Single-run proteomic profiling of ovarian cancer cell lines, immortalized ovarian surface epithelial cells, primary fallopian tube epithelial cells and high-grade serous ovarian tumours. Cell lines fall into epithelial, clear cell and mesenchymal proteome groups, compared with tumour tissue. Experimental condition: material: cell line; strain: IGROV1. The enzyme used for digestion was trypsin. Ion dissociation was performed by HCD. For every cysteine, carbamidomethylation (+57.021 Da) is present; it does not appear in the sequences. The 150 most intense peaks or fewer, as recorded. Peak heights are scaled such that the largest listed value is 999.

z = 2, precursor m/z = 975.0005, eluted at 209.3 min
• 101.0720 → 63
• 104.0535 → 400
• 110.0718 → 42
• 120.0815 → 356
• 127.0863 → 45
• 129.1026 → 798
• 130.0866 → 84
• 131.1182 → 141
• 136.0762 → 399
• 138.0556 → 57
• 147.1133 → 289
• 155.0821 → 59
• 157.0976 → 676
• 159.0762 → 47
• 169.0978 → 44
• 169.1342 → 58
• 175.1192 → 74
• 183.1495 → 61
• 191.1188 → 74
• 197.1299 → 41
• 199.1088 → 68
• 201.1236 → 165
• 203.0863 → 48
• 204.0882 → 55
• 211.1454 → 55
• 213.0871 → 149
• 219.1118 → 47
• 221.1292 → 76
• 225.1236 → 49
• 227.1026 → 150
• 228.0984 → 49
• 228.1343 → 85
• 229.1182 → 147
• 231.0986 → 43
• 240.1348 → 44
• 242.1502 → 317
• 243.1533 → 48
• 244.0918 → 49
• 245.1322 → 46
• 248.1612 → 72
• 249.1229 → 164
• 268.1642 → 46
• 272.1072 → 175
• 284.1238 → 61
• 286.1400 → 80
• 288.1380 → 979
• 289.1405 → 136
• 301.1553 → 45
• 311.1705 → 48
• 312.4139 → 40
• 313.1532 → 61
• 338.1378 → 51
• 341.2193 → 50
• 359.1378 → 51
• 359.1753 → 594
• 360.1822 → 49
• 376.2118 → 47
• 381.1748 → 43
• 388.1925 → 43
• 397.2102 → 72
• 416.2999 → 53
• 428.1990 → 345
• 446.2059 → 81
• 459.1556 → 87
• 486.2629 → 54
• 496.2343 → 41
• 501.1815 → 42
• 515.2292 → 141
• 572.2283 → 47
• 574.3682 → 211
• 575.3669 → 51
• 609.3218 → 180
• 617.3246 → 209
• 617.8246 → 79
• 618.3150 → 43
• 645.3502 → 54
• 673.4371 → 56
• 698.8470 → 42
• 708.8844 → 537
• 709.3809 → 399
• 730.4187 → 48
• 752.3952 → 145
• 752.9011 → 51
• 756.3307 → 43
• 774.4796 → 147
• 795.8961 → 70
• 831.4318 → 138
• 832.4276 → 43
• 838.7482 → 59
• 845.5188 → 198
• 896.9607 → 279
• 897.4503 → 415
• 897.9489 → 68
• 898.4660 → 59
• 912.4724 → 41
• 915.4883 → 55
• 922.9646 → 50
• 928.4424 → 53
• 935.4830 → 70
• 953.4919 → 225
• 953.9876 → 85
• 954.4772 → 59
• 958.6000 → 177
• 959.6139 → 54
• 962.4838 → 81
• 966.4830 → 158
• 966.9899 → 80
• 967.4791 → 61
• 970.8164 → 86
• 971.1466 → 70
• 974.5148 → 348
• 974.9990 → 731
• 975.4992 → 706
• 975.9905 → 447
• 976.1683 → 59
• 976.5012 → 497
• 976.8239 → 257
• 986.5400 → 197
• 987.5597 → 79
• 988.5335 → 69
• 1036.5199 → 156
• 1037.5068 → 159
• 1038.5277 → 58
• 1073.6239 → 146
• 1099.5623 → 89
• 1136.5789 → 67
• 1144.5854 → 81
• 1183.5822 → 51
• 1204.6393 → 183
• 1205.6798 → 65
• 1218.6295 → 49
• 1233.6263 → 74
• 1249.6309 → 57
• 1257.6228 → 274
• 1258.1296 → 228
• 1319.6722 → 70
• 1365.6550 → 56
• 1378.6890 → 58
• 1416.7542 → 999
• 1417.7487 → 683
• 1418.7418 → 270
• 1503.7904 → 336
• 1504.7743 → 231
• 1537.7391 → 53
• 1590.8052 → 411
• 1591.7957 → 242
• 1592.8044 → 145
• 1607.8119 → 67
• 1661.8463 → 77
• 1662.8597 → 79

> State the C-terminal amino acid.
That is lysine (K).

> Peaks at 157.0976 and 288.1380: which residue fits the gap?
The distance between the peaks is 131.0404, which fits the residue mass of methionine (M), 131.0405.

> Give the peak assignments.
147.1133 is y1 +K, 416.2999 is y3 +LR, 574.3682 is y5 +SA, 673.4371 is y6 +V, 774.4796 is y7 +T, 845.5188 is y8 +A, 958.6000 is y9 +L, 1073.6239 is y10 +D, 1416.7542 is y13 +PDM, 708.8844 is y13 2+, 1503.7904 is y14 +S, 752.3952 is y14 2+, 1590.8052 is y15 +S, 1661.8463 is y16 +A, 831.4318 is y16 2+, 896.9607 is y17 2+ +M, 157.0976 is b1 +[Carbamyl]-I, 288.1380 is b2 +M, 359.1753 is b3 +A, 446.2059 is b4 +S, 130.0866 is y1-NH3, 428.1990 is b4-H2O, 515.2292 is b5-H2O, 129.1026 is a1, 966.4830 is precursor-NH3 2+, 974.9990 is precursor 2+, 159.0762 is int AS, 201.1236 is int TV, 203.0863 is int MA, 213.0871 is int PD, 229.1182 is int DL, 459.1556 is int PDMD, 104.0535 is immonium M, 289.1405 is b2 isotope, 360.1822 is b3 isotope, 575.3669 is y5 isotope, 709.3809 is y13 2+ isotope, 752.9011 is y14 2+ isotope, 966.9899 is precursor-NH3 2+ isotope, 975.4992 is precursor 2+ isotope, 1417.7487 is y13 isotope, 1418.7418 is y13 2nd isotope, 1591.7957 is y15 isotope, 1592.8044 is y15 2nd isotope, 1662.8597 is y16 isotope

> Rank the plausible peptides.
[Carbamyl]-IMASSPDMDLATVSALRK
Assignment confidence: very high

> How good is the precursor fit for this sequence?
Error in ppm: +5.5 (calculated m/z 974.9952).